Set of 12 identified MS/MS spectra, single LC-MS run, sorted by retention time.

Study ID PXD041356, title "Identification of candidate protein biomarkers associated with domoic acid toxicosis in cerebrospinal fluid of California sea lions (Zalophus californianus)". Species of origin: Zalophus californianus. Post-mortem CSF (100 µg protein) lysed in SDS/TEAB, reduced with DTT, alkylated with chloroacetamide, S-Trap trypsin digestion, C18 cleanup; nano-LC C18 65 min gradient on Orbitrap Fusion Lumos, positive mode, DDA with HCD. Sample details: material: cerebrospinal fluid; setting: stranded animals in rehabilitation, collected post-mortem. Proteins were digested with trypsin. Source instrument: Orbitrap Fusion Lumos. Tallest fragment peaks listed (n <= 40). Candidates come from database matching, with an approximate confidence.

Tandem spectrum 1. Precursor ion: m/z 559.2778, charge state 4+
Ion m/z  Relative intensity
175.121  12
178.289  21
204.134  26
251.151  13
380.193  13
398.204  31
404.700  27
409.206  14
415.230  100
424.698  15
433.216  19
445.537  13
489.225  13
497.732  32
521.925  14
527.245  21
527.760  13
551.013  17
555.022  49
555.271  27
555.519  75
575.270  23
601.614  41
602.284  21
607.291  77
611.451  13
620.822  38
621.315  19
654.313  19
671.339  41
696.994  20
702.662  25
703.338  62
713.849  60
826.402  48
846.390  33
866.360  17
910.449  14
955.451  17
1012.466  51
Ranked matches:
1) KGDQELHGEPTRVQEDPNGK	0.90
Interpreted peaks: {"y4": 415.23, "b16+++": 607.29, "y13++": 713.85, "prec-NH3++++": 555.02, "b6": 671.34, "y11++": 620.82, "b9++": 497.73, "y4-NH3": 398.20, "prec-NH3++++ isotope": 555.27, "b7++": 404.70, "y2": 204.13, "y19+++": 702.66, "b8++": 433.22, "b6-NH3": 654.31, "b8-NH3++": 424.70, "y14+++": 521.93, "b16++": 910.45, "internal ELH": 380.19, "internal LH": 251.15, "b9-NH3++": 489.23}

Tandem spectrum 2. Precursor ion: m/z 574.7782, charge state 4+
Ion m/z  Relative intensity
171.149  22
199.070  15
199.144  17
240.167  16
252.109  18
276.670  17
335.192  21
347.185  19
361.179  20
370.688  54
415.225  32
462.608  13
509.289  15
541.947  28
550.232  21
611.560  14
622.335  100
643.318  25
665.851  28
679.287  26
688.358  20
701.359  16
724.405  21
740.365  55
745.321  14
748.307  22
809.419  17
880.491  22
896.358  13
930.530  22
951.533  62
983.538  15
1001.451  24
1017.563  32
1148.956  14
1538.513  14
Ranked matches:
1) NHPGGSESEASPESGSGGGGVALKK	0.90
Interpreted peaks: {"y14++": 622.34, "y12": 1017.56, "y14+++": 415.23, "y15++": 665.85, "b7": 679.29, "b8-H2O": 748.31, "y11": 930.53, "b6": 550.23, "b2": 252.11, "y18++": 809.42, "y16++": 701.36, "y12++": 509.29}

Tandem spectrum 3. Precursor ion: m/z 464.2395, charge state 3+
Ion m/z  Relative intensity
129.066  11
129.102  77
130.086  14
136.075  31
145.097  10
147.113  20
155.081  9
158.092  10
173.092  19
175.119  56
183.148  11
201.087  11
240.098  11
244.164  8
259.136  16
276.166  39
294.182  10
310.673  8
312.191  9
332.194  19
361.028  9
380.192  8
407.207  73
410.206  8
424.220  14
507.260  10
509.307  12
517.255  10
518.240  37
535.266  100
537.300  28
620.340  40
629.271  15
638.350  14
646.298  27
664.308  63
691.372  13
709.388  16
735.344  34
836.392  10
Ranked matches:
1) ESKPLTAEQMTR	0.99
Interpreted peaks: {"y4": 535.27, "y3": 407.21, "y5": 664.31, "y1": 175.12, "y2": 276.17, "y4-NH3": 518.24, "y6": 735.34, "b5-H2O": 537.30, "y5-H2O": 646.30, "b3++": 173.09, "y2-NH3": 259.14, "b7-H2O": 709.39, "b6-H2O": 638.35, "b4-H2O": 424.22, "internal AE": 201.09, "y1-NH3": 158.09, "y4-H2O": 517.26, "y7": 836.39, "internal PLT-H2O": 294.18, "internal PLT": 312.19}

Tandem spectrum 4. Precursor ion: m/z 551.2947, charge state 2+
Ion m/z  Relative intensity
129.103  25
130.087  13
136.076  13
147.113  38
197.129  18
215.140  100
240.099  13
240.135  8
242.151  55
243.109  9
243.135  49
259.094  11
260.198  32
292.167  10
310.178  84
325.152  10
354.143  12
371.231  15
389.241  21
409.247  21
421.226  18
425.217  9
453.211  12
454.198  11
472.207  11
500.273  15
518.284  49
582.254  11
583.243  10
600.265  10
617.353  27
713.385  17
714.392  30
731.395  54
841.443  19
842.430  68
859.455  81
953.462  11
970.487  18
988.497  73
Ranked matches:
1) IEQNVEELK	0.99
Interpreted peaks: {"a2": 215.14, "y7": 859.46, "y8": 988.50, "y7-NH3": 842.43, "y6": 731.40, "b2": 243.14, "y4": 518.28, "y1": 147.11, "y2": 260.20, "y5": 617.35, "y1-H2O": 129.10, "y3": 389.24, "y7-H2O": 841.44, "y8-H2O": 970.49, "y7-H2O++": 421.23, "y6-H2O": 713.39, "y4-H2O": 500.27, "y3-H2O": 371.23, "y1-NH3": 130.09, "internal EE": 259.09, "internal NVEE": 472.21, "internal QN": 243.11}

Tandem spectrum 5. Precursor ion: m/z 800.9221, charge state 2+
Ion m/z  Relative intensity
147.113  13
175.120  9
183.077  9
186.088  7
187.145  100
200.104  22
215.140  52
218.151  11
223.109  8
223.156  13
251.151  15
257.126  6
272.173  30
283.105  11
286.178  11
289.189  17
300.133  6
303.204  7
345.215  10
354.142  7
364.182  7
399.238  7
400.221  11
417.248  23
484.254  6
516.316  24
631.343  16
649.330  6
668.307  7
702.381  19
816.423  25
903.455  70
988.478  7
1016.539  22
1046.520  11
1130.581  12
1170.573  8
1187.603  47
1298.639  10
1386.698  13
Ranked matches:
1) TIAQGNLSNADVQAAK	0.99
Interpreted peaks: {"a2": 187.15, "y9": 903.46, "b2": 215.14, "y12": 1187.60, "y8": 816.42, "y5": 516.32, "y4": 417.25, "y10": 1016.54, "internal AQ": 200.10, "y7": 702.38, "y3": 289.19, "y6": 631.34, "y14": 1386.70, "y1": 147.11, "y11": 1130.58, "b3": 286.18, "y4-NH3": 400.22, "y2": 218.15, "y13-NH3": 1298.64, "y12-NH3": 1170.57, "internal QG": 186.09, "y4-H2O": 399.24, "y13-H2O++": 649.33, "internal QGN": 300.13, "internal AQG": 257.13}

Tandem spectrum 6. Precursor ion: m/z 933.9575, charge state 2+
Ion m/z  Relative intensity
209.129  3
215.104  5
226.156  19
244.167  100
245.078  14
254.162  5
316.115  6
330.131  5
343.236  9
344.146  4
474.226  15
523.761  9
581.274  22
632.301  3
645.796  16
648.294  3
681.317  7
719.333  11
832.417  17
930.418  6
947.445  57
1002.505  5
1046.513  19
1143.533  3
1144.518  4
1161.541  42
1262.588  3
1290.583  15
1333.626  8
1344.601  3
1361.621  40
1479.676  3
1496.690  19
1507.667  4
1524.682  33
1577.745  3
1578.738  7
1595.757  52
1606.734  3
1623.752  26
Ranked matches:
1) RPC[+57.0215]FSALDVDEAYVPK	0.99
Interpreted peaks: {"y2": 244.17, "b8": 947.45, "y14-H2O": 1595.76, "b10": 1161.54, "b12": 1361.62, "b13": 1524.68, "b14": 1623.75, "b10++": 581.27, "y2-H2O": 226.16, "b9": 1046.51, "a13": 1496.69, "b7": 832.42, "b11++": 645.80, "b8++": 474.23, "b11": 1290.58, "internal DE": 245.08, "b6": 719.33, "b9++": 523.76, "y3": 343.24, "a12": 1333.63, "b12++": 681.32, "internal DEA": 316.12, "b8-NH3": 930.42, "b2": 254.16, "internal DV": 215.10, "internal DVD": 330.13, "b10-NH3": 1144.52, "internal VDE": 344.15, "b13-NH3": 1507.67, "b12-NH3": 1344.60, "a11": 1262.59, "b5": 648.29, "b14-NH3": 1606.73, "b10-H2O": 1143.53}

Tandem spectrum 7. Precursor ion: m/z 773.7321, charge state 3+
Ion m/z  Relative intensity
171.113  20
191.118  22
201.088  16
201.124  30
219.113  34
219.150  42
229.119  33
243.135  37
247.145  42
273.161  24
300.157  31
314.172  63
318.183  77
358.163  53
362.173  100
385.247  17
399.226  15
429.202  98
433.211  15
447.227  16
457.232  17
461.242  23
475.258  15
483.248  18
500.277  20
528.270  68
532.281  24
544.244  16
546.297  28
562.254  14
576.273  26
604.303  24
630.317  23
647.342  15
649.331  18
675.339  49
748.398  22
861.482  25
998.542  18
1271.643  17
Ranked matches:
1) FAVSQMSALLDSAHLVASSTQR	0.90
Interpreted peaks: {"b3": 318.18, "b2": 219.11, "y8": 861.48, "a2": 191.12, "y7": 748.40, "y9": 998.54, "y6": 649.33, "y12": 1271.64}

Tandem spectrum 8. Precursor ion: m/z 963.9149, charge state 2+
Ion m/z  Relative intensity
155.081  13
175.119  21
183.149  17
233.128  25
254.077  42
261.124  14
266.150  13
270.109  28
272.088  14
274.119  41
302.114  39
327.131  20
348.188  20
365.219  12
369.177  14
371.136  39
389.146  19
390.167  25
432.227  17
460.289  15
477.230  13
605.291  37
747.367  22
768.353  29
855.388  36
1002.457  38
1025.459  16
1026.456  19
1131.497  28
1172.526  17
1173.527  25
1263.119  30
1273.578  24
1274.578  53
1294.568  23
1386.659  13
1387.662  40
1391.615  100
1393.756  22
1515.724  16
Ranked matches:
1) DWSFPYEFSYGAEGGSK	0.99
Interpreted peaks: {"y13": 1391.62, "a2": 274.12, "b2": 302.11, "b3-H2O": 371.14, "y10": 1002.46, "y7": 605.29, "y9": 855.39, "y8": 768.35, "y11": 1131.50, "internal PYE": 390.17, "internal PY-CO": 233.13, "y12": 1294.57, "y4": 348.19, "b3": 389.15, "internal PY": 261.12, "y5": 477.23}

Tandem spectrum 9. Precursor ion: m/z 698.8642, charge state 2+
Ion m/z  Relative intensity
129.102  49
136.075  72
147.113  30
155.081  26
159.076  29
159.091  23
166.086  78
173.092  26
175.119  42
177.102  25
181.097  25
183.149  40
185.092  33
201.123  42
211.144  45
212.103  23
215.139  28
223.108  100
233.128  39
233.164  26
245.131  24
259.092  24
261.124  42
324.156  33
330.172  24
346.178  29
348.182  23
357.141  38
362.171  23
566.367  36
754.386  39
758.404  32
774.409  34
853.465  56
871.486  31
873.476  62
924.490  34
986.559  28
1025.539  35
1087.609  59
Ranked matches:
1) EELTAVMSFLTR	0.99
Interpreted peaks: {"y7": 853.47, "y1": 175.12, "y6": 754.39, "y9": 1025.54, "y8": 924.49, "b2": 259.09}

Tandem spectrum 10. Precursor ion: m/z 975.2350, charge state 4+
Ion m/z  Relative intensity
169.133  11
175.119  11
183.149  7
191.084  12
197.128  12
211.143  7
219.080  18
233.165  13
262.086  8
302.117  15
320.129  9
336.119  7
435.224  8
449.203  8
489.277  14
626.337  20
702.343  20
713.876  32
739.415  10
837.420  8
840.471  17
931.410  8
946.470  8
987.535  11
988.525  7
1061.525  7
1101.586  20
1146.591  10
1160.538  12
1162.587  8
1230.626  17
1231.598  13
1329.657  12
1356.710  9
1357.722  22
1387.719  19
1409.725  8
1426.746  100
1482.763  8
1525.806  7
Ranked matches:
1) SMTC[+57.0215]PSTGLTEDILTHIGNVASSVPVENFTIHGGLSR	0.90
Interpreted peaks: {"y13": 1426.75, "y13++": 713.88, "y6": 626.34, "y10": 1101.59, "b2": 219.08, "y8": 840.47, "y11": 1230.63, "b3-H2O": 302.12, "y5": 489.28, "internal VP": 197.13, "a2": 191.08, "internal VP-CO": 169.13, "y1": 175.12, "y9": 987.54, "y7": 739.42, "b3": 320.13, "internal TC[+57.0215]": 262.09, "y13-NH3": 1409.73, "y28+++": 988.53, "y14": 1525.81}

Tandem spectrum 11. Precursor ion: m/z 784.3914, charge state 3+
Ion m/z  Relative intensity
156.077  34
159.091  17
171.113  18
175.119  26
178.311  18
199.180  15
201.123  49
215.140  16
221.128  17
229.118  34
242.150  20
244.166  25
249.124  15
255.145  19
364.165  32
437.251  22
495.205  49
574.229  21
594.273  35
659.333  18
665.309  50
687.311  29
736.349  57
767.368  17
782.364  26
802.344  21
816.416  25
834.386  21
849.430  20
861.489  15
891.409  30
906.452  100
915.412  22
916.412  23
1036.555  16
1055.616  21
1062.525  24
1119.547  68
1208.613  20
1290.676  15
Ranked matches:
1) VEPGSTC[+57.0215]AIFGLGGVGLAAVMGC[+57.0215]K	0.99
Interpreted peaks: {"y9": 906.45, "y7": 736.35, "y6": 665.31, "y4": 495.21, "a2": 201.12, "y5": 594.27, "b2": 229.12, "y3": 364.17, "b9 isotope": 916.41, "b9": 915.41, "b8": 802.34, "internal PGSTC[+57.0215]A": 574.23, "y8": 849.43, "internal GLA": 242.15, "internal GL": 171.11}

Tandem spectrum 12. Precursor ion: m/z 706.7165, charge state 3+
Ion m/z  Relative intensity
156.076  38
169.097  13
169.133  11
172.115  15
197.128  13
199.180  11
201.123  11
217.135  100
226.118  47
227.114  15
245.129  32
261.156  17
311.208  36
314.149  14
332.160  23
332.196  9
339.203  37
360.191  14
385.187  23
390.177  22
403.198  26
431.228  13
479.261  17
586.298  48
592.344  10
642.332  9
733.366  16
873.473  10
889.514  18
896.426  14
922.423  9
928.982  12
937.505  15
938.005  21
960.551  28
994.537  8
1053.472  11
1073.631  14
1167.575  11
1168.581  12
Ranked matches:
1) MLQEDELRDAVLLLFANK	0.90
Interpreted peaks: {"a2": 217.14, "b2": 245.13, "y16++ isotope": 938.01, "y2": 261.16, "y4": 479.26, "y16++": 937.51, "y16-NH3++": 928.98, "y5": 592.34, "y15++": 873.47, "y3": 332.20}